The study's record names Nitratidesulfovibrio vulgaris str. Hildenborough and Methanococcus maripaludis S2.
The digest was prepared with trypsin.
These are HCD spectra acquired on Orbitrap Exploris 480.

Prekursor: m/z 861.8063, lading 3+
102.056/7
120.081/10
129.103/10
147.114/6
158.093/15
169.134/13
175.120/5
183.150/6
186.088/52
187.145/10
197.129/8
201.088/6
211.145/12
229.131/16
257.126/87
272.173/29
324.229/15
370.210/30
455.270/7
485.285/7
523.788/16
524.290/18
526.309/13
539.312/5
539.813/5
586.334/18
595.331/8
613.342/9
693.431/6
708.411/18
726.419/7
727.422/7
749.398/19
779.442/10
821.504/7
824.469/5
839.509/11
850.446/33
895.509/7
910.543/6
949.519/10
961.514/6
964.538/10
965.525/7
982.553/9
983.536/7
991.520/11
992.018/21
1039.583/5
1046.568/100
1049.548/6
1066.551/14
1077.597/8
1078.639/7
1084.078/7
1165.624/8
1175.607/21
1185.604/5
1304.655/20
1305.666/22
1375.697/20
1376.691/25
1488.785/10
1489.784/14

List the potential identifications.
  NAALPILMASILAEEPVTYTNVPR (very strong, 99%)

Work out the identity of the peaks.
102.06: immonium E, 158.09: a2, 169.13: int. PV-CO, 175.12: y1, 183.15: int. LP-CO, 186.09: b2, 197.13: int. PV, 201.09: int. AE, 211.15: int. LP, 229.13: a3, 257.13: b3, 272.17: y2, 324.23: int. LPI, 370.21: b4, 455.27: int. PILM, 485.29: y4, 523.79: y9^2, 524.29: y9^2 13C, 526.31: int. PILMA, 586.33: y5, 613.34: int. PILMAS, 693.43: b7, 749.40: y6, 824.47: b8, 850.45: y7, 895.51: b9, 949.52: y8, 964.54: b10-H2O, 965.53: b10-NH3, 982.55: b10, 1046.57: y9, 1175.61: y10, 1304.66: y11, 1305.67: y11 13C, 1375.70: y12, 1376.69: y12 13C, 1488.79: y13, 1489.78: y13 13C

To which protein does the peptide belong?
UDP-N-acetylglucosamine 1-carboxyvinyltransferase (murA, Q726D3, Nitratidesulfovibrio vulgaris), residues 23 to 46.